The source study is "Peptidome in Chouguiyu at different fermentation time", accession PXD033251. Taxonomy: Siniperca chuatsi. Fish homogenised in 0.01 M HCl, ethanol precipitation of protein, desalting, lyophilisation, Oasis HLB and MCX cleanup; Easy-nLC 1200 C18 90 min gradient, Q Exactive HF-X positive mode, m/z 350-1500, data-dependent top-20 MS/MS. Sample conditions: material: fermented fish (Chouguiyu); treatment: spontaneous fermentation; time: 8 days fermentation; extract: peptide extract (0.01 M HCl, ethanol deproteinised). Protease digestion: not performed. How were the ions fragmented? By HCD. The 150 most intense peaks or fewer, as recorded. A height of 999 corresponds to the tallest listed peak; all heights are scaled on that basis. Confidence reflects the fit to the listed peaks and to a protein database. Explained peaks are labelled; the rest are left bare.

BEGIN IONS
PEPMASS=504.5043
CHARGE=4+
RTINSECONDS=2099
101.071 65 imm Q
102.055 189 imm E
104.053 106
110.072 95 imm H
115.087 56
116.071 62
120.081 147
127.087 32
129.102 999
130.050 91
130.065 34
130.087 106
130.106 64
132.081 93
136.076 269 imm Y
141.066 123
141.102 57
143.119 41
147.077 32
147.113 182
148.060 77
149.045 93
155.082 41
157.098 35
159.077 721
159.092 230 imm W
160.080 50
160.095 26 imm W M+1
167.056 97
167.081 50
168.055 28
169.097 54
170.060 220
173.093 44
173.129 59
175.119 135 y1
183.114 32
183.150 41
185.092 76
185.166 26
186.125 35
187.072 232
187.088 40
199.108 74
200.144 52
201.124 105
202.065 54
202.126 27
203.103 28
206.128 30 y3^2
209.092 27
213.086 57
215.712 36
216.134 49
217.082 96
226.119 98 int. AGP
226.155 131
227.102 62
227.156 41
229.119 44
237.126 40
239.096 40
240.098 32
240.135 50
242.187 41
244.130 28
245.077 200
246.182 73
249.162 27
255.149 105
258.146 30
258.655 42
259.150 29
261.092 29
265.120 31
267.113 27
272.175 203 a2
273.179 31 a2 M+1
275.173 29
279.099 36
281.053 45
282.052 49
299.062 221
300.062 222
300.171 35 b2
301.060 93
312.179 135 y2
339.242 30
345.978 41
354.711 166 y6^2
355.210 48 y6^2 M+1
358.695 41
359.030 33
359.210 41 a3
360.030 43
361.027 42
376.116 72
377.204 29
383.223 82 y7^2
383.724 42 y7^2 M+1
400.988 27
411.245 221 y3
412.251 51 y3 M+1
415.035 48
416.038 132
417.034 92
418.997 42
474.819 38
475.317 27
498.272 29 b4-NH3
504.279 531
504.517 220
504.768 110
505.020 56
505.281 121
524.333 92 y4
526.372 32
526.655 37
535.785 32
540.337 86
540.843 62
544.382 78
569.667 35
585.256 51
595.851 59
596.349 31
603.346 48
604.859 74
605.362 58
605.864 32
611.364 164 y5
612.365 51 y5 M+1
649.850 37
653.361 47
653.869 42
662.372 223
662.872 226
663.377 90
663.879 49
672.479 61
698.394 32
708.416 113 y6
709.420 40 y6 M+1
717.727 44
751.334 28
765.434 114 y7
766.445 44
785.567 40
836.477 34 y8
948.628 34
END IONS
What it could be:
1) WISKQEYDEAGPSIVHR - almost certain
Formula: C90H135N25O28; Calculated monoisotopic mass: 2013.9908 Da; Mass error: -1.4 ppm; Explained intensity: 22%; Bonds covered: 9 of 16; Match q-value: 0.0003; Protein match: Skeletal muscle alpha-actin (Q6TKP3); Observed mass: 2013.988 Da; Residues whose order the peaks leave open: W1-I2, S3-E9